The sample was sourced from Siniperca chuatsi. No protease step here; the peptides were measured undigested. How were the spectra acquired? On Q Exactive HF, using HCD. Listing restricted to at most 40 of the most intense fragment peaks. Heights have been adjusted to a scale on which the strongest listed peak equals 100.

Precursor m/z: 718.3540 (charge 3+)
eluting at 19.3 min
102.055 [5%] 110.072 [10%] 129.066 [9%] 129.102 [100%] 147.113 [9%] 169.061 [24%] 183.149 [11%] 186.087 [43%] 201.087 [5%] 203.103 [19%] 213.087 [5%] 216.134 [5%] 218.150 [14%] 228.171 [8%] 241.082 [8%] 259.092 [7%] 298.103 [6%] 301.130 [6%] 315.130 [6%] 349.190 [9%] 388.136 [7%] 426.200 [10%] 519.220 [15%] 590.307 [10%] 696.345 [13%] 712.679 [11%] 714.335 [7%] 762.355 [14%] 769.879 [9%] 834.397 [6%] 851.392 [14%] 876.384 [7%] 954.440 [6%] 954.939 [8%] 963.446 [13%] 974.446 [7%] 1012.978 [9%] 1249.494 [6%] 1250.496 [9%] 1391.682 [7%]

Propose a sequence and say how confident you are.
KVEEEFPDLSKHNNHMAK (99%)

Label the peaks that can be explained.
102.06 -> immonium E, 110.07 -> immonium H, 129.10 -> y1-H2O+, 147.11 -> y1+, 218.15 -> y2+, 228.17 -> b2+, 349.19 -> y3+, 388.14 -> EEE internal, 426.20 -> y7++, 590.31 -> y10++, 696.35 -> y12++, 712.68 -> precursor-NH3+++, 714.34 -> y6+, 769.88 -> y13++, 834.40 -> b14++, 851.39 -> y7+, 954.44 -> y16-H2O++, 954.94 -> y16-NH3++, 963.45 -> y16++, 974.45 -> b8+, 1012.98 -> y17++, 1391.68 -> y12+

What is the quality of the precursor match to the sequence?
Theoretical m/z 718.3530; mass error +1.4 ppm.

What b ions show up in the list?
b2, b8 and b14.